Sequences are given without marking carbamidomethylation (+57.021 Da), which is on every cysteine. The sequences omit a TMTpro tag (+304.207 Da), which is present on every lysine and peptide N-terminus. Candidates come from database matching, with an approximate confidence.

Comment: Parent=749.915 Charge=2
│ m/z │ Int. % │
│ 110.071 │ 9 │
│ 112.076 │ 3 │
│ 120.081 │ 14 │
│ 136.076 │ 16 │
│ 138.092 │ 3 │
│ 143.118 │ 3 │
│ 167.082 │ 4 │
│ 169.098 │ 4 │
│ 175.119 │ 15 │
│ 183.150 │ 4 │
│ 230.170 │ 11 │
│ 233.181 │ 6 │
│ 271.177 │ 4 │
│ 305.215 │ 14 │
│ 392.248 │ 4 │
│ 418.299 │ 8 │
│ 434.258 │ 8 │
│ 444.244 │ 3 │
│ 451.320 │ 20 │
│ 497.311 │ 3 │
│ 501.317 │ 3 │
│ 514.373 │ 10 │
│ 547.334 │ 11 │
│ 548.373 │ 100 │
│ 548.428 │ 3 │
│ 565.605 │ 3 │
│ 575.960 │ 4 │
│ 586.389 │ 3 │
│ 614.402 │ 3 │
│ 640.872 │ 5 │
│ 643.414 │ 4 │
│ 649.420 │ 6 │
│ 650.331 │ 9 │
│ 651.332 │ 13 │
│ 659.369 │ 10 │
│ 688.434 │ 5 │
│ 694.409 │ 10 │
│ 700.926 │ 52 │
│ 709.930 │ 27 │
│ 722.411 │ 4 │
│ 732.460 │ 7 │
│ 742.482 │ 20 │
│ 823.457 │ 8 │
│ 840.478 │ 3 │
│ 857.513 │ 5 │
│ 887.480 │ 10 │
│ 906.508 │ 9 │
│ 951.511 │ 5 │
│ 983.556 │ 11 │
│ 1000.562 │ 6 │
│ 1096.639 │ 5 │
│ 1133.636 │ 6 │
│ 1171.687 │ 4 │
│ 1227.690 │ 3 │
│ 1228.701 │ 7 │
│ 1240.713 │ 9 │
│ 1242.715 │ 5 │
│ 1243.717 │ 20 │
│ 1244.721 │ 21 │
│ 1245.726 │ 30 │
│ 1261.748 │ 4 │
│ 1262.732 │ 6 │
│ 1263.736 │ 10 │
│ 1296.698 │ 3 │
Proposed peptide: IGS[Phospho]DVELLLR
Conf.: 99%
Modifications: phosphorylation on S3
Calculated mass: 1497.8129 Da
Explained intensity: 26%
Protein match: Complex III assembly factor LYRM7 (LYRM7, Q5U5X0)
Organism: Homo sapiens
Peak assignments: {"y1": 175.119, "y2-NH3": 271.177, "whole tag": 305.215, "b1": 418.299, "y4": 514.373, "y5": 643.414, "b4-H3PO4": 659.369, "precursor-H3PO4++": 700.926, "y6": 742.482, "y7-NH3": 840.478, "y7": 857.513, "b6-H3PO4": 887.480, "y9-H3PO4": 983.556, "b7-H3PO4": 1000.562}

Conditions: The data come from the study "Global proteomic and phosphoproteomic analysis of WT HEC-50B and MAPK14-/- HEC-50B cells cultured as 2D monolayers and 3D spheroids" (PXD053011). The material is from Homo sapiens. Protease for the digest: trypsin. Instrument and fragmentation method: Orbitrap Exploris 480, HCD.